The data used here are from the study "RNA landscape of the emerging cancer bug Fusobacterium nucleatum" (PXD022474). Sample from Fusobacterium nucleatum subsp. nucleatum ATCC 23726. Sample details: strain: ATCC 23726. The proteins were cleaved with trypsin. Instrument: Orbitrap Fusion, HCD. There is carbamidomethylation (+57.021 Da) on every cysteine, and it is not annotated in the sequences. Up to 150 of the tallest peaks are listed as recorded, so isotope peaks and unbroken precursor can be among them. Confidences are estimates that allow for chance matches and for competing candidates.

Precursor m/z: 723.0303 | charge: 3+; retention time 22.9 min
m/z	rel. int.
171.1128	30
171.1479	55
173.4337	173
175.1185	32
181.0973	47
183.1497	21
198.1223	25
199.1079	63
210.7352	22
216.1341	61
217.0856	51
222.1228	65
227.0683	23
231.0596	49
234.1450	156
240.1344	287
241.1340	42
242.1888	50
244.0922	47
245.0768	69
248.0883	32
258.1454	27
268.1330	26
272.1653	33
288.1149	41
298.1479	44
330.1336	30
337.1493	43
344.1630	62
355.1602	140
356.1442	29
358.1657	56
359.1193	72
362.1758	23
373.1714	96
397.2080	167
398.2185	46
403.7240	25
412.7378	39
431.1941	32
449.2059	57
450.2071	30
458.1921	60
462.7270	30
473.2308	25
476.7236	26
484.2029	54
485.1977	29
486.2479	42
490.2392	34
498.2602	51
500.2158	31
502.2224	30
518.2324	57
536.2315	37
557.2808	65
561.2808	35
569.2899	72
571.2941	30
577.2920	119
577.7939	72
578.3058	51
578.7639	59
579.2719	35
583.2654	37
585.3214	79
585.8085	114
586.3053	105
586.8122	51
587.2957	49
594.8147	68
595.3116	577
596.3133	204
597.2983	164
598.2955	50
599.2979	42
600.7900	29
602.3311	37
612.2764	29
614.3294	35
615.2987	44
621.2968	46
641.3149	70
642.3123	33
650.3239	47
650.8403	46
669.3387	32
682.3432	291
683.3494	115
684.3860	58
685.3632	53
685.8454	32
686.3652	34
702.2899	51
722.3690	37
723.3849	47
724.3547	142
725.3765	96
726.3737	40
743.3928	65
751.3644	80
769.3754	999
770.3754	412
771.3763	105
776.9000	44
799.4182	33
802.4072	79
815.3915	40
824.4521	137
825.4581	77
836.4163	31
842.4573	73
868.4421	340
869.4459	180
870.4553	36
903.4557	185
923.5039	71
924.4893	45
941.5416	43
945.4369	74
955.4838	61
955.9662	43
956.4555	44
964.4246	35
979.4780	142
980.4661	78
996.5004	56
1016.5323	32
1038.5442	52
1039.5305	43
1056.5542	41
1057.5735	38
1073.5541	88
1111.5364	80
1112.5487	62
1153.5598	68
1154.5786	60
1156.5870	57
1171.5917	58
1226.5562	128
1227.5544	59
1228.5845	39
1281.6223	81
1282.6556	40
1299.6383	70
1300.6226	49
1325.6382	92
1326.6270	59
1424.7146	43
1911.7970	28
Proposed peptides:
* EKDELKVVDDQVSSPTYSK: 0.99
Modified residues: none
Precursor error: -0.1 ppm
Share of listed intensity explained: 64%
Backbone bonds with an ion: 16 of 18
Species: Fusobacterium nucleatum
Precursor neutral mass: 2166.069 Da
Stretches of unproven order: E1-K2, S18-K19
Fragment annotation: 769.3754 -> y7; 595.3116 -> y5; 770.3754 -> y7 isotope; 868.4421 -> y8; 682.3432 -> y6; 240.1344 -> b2-H2O; 596.3133 -> y5 isotope; 869.4459 -> y8 isotope; 397.2080 -> y3; 597.2983 -> b5-H2O; 234.1450 -> y2; 979.4780 -> y9-NH3; 355.1602 -> b3-H2O; 824.4521 -> b7-H2O; 1226.5562 -> y11; 577.2920 -> y5-H2O; 683.3494 -> y6 isotope; 771.3763 -> y7 2nd isotope; 725.3765 -> b6-H2O; 373.1714 -> b3; 1325.6382 -> y12; 1281.6223 -> b11-H2O; 751.3644 -> y7-H2O; 1111.5364 -> y10; 825.4581 -> b7-H2O isotope; 842.4573 -> b7; 359.1193 -> int. DDQ; 923.5039 -> b8-H2O; 641.3149 -> b11-H2O²⁺; 1299.6383 -> b11; 245.0768 -> int. DE; 1153.5598 -> b10-H2O; 743.3928 -> b6; 199.1079 -> y3²⁺; 1112.5487 -> y10 isotope; 216.1341 -> y2-H2O; 955.4838 -> y17²⁺; 1154.5786 -> b10-NH3; 458.1921 -> int. VDDQ; 1227.5544 -> y11 isotope; 1171.5917 -> b10; 449.2059 -> int. SPTY; 996.5004 -> y9; 484.2029 -> b4-H2O; 1038.5442 -> b9-H2O; 498.2602 -> y4; 242.1888 -> int. LK; 231.0596 -> int. DD; 650.3239 -> b11²⁺; 244.0922 -> int. DQ; 924.4893 -> b8-NH3; 615.2987 -> b5; 776.9000 -> y14²⁺; 941.5416 -> b8; 1039.5305 -> b9-NH3; 1424.7146 -> y13; 1056.5542 -> b9; 726.3737 -> b6-H2O isotope; 412.7378 -> b7-H2O²⁺; 870.4553 -> y8 2nd isotope; 490.2392 -> y9-NH3²⁺; 502.2224 -> b4; 450.2071 -> int. SPTY isotope; 485.1977 -> b4-NH3; 356.1442 -> b3-NH3; 258.1454 -> b2; 227.0683 -> int. DE-H2O